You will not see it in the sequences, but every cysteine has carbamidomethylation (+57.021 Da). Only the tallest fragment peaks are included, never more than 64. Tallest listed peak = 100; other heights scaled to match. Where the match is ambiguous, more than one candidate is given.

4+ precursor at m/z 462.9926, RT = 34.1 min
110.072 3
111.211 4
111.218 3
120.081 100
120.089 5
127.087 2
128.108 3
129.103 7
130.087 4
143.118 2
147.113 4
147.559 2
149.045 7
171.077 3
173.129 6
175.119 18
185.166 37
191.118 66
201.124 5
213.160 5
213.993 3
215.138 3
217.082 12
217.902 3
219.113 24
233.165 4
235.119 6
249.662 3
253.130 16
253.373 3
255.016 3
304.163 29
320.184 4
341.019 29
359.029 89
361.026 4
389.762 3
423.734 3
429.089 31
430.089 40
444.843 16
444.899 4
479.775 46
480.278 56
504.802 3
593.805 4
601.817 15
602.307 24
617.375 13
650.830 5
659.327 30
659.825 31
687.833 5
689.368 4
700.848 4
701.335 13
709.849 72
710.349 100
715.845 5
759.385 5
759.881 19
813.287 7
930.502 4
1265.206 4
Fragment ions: 710.349: y11^2+ isotope, 120.081: imm(F), 709.849: y11^2+, 191.118: a2, 480.278: y7^2+ isotope, 479.775: y7^2+, 659.825: y10^2+ isotope, 659.327: y10^2+, 304.163: y2, 219.113: b2, 175.119: y1, 601.817: y9^2+, 701.335: y11-NH3^2+, 759.385: y12^2+, 700.848: y11-H2O^2+, 689.368: y5, 320.184: y7^3+
Possible sequences:
- AFIVTDEDIRKQEER (0.99)
Mods: none; Monoisotopic mass: 1847.9377 Da; Matched intensity: 57%; Cleavages seen: 9 of 14; Protein: Methyl-CpG-binding domain protein 2 (MBD2, Q9UBB5); Species: Homo sapiens

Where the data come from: Organism of origin: Homo sapiens. Digestion: trypsin. The method of fragmentation was HCD.